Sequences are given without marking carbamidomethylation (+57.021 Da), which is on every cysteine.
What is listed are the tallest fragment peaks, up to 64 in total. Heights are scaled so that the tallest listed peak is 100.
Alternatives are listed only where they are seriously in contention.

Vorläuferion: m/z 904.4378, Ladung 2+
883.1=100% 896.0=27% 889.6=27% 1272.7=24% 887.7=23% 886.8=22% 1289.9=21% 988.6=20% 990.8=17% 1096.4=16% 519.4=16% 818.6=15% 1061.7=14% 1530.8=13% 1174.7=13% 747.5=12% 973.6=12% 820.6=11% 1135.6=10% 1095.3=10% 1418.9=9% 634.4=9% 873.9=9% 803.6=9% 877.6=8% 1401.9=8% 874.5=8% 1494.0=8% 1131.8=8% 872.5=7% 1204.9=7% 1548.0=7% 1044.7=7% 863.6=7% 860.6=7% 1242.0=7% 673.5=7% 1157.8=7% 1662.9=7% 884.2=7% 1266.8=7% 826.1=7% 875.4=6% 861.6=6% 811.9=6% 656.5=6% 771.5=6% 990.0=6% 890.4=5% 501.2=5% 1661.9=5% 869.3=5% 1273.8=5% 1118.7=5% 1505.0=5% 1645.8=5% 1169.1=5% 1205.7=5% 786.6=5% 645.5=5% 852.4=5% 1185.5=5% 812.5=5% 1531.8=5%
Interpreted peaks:
- b11-NH3, 1272.7
- b11, 1289.9
- y9, 988.6
- b8, 990.8
- y4, 519.4
- y7, 818.6
- b9, 1061.7
- b13-NH3, 1530.8
- b10, 1174.7
- y6, 747.5
- b8-NH3, 973.6
- b6, 820.6
- y10, 1135.6
- b12, 1418.9
- y5, 634.4
- b6-NH3, 803.6
- b7, 877.6
- b12-NH3, 1401.9
- y13, 1494.0
- b13, 1548.0
- b9-NH3, 1044.7
- b7-NH3, 860.6
- b5, 673.5
- b10-NH3, 1157.8
- y11, 1266.8
- b5-NH3, 656.5
- b14, 1661.9
- b11-NH3+i, 1273.8
- y10-NH3, 1118.7
- b13-NH3+i, 1531.8
Proposed sequence: (carb)-RDNLMFGLALDEENK - high
Elemental formula: C76H122N22O27S; Monoisotopic mass: 1806.8570 Da; Mass error: +2.2 ppm; Share of listed intensity explained: 45%; Bonds covered: 12 of 14; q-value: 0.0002; Protein's organism: Bacillus subtilis

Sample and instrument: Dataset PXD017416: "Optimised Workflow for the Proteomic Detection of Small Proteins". Sample source (organism): Bacillus subtilis subsp. subtilis str. 168. Recorded for this sample: strain: 168 trp+; material: cells; extract: Lys-C digest; method: LTQ Orbitrap Elite, CID. Peptides were fragmented with CID. Fragment m/z values are accurate only to about 0.5.